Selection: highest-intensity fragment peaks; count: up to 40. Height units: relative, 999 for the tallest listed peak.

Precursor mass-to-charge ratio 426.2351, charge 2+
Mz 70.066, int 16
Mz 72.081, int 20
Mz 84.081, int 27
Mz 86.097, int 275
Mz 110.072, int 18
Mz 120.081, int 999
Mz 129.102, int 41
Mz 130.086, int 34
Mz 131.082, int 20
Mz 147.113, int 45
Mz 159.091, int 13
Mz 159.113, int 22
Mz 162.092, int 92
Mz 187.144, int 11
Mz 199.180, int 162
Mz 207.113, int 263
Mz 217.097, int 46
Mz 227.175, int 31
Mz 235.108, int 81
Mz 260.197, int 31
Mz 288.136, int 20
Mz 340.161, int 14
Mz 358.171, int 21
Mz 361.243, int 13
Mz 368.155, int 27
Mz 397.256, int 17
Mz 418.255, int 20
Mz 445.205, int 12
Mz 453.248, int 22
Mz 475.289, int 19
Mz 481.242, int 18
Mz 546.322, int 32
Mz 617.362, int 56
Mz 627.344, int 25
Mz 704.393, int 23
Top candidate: FSAANTIK (0.99)
Modified residues: none | Monoisotopic mass: 850.4549 Da | Error: +0.9 ppm | Cleavages seen: 7 of 7 | Source protein: Acetyl-coenzyme A carboxylase carboxyl transferase subunit alpha (accA, O25283) | Protein positions: 270-277 | Protein's organism: Helicobacter pylori | Measured neutral mass: 850.456 Da | Order not shown by the fragments: none
Explained peaks:
ion	m/z
imm(K-NH3)	84.081
imm(L/I)	86.097
imm(F)	120.081
y1-H2O	129.102
y1-NH3	130.086
y1	147.113
a2	207.113
b2-H2O	217.097
b2	235.108
y2	260.197
b3-H2O	288.136
internal AANT	358.171
y3	361.243
y4	475.289
y5	546.322
y6	617.362
y7	704.393

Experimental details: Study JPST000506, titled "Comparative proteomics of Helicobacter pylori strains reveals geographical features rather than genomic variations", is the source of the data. Recorded for this sample: organism: Helicobacter pylori. The digest was prepared with trypsin.